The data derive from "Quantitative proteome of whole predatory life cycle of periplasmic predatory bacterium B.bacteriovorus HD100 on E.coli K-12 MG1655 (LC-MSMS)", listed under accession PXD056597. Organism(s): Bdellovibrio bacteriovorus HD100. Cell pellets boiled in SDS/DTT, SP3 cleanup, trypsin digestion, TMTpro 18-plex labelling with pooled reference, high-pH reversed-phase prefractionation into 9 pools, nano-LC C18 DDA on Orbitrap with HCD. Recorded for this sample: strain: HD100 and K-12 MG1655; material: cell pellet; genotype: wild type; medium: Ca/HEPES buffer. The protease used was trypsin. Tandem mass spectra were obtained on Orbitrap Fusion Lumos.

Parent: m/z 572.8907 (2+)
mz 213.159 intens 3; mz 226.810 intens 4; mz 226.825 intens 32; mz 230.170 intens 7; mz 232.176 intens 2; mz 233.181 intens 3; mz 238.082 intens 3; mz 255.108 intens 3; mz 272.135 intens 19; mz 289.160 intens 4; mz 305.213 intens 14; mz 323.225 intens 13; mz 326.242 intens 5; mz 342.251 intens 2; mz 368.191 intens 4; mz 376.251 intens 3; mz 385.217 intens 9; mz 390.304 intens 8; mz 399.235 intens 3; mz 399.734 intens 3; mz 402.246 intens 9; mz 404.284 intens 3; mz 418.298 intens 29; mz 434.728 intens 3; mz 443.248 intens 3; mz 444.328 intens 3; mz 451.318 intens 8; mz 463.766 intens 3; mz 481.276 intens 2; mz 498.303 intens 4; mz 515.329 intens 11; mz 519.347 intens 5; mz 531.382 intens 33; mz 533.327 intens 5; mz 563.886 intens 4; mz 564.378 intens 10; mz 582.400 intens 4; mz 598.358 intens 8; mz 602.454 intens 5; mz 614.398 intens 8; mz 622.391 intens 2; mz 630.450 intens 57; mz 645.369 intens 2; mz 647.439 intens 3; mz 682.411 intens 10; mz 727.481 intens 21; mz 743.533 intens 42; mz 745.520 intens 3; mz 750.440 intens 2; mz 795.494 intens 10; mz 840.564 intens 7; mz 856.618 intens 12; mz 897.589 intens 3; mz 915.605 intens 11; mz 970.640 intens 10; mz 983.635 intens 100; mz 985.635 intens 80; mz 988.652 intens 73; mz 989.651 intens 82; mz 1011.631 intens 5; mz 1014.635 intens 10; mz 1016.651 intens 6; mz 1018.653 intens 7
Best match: (tmtpro)-LLVLLNR
Certainty: 0.60
Alternative assignments: (tmtpro)-LLVILNR (prob. 0.35)
The sequence fits with Ile and with Leu.
Measured neutral mass: 1143.767 Da
Fragment annotation under the best match: {"y2-NH3": 272.14, "y2": 289.16, "intact tag": 305.21, "internal LVL": 326.24, "y3-NH3": 385.22, "a1": 390.30, "y3": 402.25, "b1": 418.30, "y4-NH3": 498.30, "y4": 515.33, "b2": 531.38, "prec-H2O++": 563.89, "prec-NH3++": 564.38, "a3": 602.45, "y5": 614.40, "b3": 630.45, "y6": 727.48, "b4": 743.53, "b5": 856.62}